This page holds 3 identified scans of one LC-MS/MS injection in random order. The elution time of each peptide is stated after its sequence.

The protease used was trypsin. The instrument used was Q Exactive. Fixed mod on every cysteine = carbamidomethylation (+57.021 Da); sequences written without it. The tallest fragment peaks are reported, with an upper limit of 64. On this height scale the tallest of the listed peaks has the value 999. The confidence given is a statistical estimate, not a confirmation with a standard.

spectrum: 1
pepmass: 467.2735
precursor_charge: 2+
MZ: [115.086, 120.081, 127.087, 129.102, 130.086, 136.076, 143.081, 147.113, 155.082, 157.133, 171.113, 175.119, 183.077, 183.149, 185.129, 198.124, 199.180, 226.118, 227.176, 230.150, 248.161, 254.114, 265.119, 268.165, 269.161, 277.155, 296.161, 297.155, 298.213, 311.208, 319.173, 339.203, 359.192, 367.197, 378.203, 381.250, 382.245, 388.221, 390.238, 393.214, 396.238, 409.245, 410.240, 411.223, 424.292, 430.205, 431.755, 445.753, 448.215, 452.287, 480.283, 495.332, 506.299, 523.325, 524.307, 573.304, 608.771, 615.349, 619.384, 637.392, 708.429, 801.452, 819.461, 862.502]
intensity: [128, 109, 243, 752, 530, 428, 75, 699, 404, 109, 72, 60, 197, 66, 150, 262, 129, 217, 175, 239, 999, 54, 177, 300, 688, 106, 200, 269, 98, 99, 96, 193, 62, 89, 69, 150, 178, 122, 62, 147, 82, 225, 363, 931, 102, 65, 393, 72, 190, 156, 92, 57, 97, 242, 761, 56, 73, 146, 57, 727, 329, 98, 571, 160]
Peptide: AAT(-h2o)ALIYTK
Assignment confidence: 90%
Annotation: 115.086 -> a2, 127.087 -> internal AT(-h2o)-CO, 129.102 -> y1-H2O, 130.086 -> y1-NH3, 136.076 -> imm(Y), 143.081 -> b2, 147.113 -> y1, 155.082 -> internal AT(-h2o), 157.133 -> internal AL-CO, 185.129 -> internal AL, 198.124 -> a3, 199.180 -> internal LI-CO, 226.118 -> b3, 227.176 -> internal LI, 230.150 -> y2-H2O, 248.161 -> y2, 265.119 -> internal YT, 268.165 -> internal T(-h2o)AL, 269.161 -> a4, 277.155 -> internal IY, 297.155 -> b4, 298.213 -> internal ALI, 339.203 -> internal AT(-h2o)AL, 378.203 -> internal IYT, 381.250 -> internal T(-h2o)ALI, 382.245 -> a5, 390.238 -> internal LIY, 393.214 -> y3-H2O, 396.238 -> y7^2, 410.240 -> b5, 411.223 -> y3, 431.755 -> y8^2, 495.332 -> a6, 506.299 -> y4-H2O, 523.325 -> b6, 524.307 -> y4, 619.384 -> y5-H2O, 637.392 -> y5, 708.429 -> y6, 862.502 -> y8
RT: 19.2 min

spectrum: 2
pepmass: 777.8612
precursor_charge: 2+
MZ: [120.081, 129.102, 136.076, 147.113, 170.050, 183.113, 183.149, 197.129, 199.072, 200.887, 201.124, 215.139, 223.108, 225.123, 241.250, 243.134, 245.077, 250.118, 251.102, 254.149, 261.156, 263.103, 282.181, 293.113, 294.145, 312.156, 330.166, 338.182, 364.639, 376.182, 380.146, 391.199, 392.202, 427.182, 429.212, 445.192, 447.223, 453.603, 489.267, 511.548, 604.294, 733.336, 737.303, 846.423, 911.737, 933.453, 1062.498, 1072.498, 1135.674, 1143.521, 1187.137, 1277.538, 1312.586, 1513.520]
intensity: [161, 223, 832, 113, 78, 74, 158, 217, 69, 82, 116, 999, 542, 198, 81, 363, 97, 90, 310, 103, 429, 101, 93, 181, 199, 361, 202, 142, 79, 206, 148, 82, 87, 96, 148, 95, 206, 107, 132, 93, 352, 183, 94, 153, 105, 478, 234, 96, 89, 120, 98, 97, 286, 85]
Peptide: ELSYESLEDLN(deam)NK
Assignment confidence: 95%
Annotation: 129.102 -> y1-H2O, 136.076 -> imm(Y), 147.113 -> y1, 183.113 -> internal LS-H2O, 201.124 -> internal LS, 215.139 -> a2, 223.108 -> internal SY-CO, 225.123 -> b2-H2O, 243.134 -> b2, 245.077 -> internal ED, 251.102 -> internal SY, 261.156 -> y2, 293.113 -> internal YE, 312.156 -> b3-H2O, 330.166 -> b3, 376.182 -> y3, 380.146 -> internal SYE, 445.192 -> internal SLED, 489.267 -> y4, 604.294 -> y5, 733.336 -> y6, 846.423 -> y7, 933.453 -> y8, 1062.498 -> y9, 1277.538 -> b11-NH3, 1312.586 -> y11
RT: 31.5 min

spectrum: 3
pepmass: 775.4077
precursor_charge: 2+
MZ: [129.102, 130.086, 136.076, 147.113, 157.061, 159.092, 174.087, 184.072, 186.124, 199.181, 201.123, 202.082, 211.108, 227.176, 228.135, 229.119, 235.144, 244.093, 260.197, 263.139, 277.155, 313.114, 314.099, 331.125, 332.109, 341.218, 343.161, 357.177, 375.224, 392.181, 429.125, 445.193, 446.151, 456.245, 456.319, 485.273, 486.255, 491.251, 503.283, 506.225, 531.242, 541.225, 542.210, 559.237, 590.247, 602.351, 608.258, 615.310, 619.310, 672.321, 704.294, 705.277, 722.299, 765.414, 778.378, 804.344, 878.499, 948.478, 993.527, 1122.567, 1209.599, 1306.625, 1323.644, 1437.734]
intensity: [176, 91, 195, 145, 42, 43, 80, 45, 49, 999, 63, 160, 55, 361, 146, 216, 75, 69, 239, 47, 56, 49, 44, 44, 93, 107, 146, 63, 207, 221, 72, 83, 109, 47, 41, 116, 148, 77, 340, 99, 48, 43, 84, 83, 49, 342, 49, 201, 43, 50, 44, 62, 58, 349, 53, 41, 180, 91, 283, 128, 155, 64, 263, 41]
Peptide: ILNSEDLYVQDLK
Assignment confidence: 99%
Annotation: 129.102 -> y1-H2O, 130.086 -> y1-NH3, 136.076 -> imm(Y), 147.113 -> y1, 174.087 -> internal NS-CO, 184.072 -> internal NS-H2O, 199.181 -> a2, 201.123 -> internal DL-CO, 202.082 -> internal NS, 227.176 -> b2, 228.135 -> internal LN, 229.119 -> internal DL, 235.144 -> internal YV-CO, 244.093 -> internal QD, 260.197 -> y2, 263.139 -> internal YV, 277.155 -> internal LY, 313.114 -> internal NSE-H2O, 314.099 -> internal SED-H2O, 331.125 -> internal NSE, 332.109 -> internal SED, 341.218 -> b3, 343.161 -> internal VQD, 357.177 -> internal QDL, 375.224 -> y3, 392.181 -> internal DLY, 445.193 -> internal SEDL, 446.151 -> internal NSED, 456.245 -> internal VQDL, 485.273 -> y4-H2O, 486.255 -> y4-NH3, 491.251 -> internal DLYV, 503.283 -> y4, 506.225 -> internal YVQD, 602.351 -> y5, 672.321 -> b6, 765.414 -> y6, 878.499 -> y7, 993.527 -> y8, 1122.567 -> y9, 1209.599 -> y10, 1306.625 -> y11-NH3, 1323.644 -> y11
RT: 32.3 min